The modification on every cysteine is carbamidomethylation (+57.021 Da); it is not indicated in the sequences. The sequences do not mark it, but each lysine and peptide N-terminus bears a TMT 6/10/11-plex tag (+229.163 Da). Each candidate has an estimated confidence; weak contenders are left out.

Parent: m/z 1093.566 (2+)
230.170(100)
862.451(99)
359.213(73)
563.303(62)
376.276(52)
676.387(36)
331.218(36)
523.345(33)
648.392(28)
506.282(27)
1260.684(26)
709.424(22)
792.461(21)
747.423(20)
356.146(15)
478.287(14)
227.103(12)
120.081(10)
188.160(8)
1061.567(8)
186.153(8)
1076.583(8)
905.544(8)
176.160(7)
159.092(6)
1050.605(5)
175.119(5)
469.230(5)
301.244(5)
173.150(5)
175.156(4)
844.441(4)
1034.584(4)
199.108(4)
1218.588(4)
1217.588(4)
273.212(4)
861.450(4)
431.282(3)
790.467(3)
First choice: EFGIADPEEIM[Oxidation]WFK - 0.99
Chemical formula: C97[13C]8H154N18[15N]2O28S
Monoisotopic mass: 2185.1171 Da
Labelled peaks:
imm. F 120.08
imm. W 159.09
internal-PE-CO 199.11
internal-PE 227.10
cleaved tag 230.17
a1 331.22
internal-PEE 356.15
b1 359.21
y1 376.28
internal-PEEI 469.23
a2 478.29
b2 506.28
y2 523.35
b3 563.30
a4 648.39
b4 676.39
y3 709.42
b5 747.42
y4-CH4SO 792.46
b6-H2O 844.44
b6 862.45
y5-CH4SO 905.54
y6-CH4SO 1034.58
parent-CH4SO++ 1061.57
b9 1217.59
b9 13C 1218.59
y8-CH4SO 1260.68

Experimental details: The sample was sourced from Mus musculus. Conditions of this sample: strain: C57BL/6 background; material: tibialis anterior muscle; health: mixed: healthy and Duchenne muscular dystrophy models; time: 80 weeks of age; multiplexed genotypes: wild type, mdx, mdx52 (3 mice each); fraction: IEF fraction 17. Cleaved with trypsin. Measured on Q Exactive (HCD).